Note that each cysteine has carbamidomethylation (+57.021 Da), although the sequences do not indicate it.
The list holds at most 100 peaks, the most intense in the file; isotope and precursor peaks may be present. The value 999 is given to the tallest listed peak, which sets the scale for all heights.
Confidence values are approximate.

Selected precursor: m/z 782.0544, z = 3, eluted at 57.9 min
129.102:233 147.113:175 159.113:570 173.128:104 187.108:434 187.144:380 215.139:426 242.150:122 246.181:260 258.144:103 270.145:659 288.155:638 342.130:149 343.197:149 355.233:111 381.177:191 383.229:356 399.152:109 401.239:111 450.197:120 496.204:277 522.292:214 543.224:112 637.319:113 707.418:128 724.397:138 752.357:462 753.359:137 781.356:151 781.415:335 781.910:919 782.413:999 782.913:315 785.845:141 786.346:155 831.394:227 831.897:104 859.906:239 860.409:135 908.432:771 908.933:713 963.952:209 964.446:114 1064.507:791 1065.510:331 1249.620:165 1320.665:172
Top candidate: SVTLQPGPEDAGKPCGIDFEVK - 99%
Modifications: only the fixed ones
Theoretical neutral mass: 2343.1417 Da
Precursor error: -0.1 ppm
Bond coverage: 13 of 21
Protein: Arrestin-C (ARR3, P36575)
Position in protein: 123-144
Residues whose order the peaks leave open: S1-V2, P8-D10, G12-K13, P14-I17, F19-E20
Peak labels: 129.102 = y1-H2O, 147.113 = y1, 159.113 = a2, 187.108 = b2, 187.144 = internal-TL-CO, 215.139 = internal-TL, 242.150 = internal-LQ, 246.181 = y2, 270.145 = b3-H2O, 288.155 = b3, 342.130 = internal-PED, 343.197 = internal-TLQ, 381.177 = internal-PGPE, 383.229 = b4-H2O, 399.152 = internal-GPED, 401.239 = b4, 496.204 = internal-PGPED, 522.292 = y4, 543.224 = internal-PCGID, 637.319 = y5, 831.394 = y15^2+, 831.897 = y15^2+ 13C, 859.906 = y16^2+, 860.409 = y16^2+ 13C, 908.432 = y17^2+, 908.933 = y17^2+ 13C, 963.952 = y18-NH3^2+, 964.446 = y18-NH3^2+ 13C, 1064.507 = y9, 1065.510 = y9 13C, 1249.620 = y11, 1320.665 = y12

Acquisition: Sample species: Homo sapiens. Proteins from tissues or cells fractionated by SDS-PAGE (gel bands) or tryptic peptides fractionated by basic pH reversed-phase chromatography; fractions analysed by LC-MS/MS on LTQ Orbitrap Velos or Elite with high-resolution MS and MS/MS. Experimental condition: clinical group: histologically normal; time: adult; material: retina; extract: basic reversed-phase peptide fractionation; method: basic reversed-phase fractionation, LTQ Orbitrap Elite; fraction: 06. Tandem mass spectra were obtained by HCD.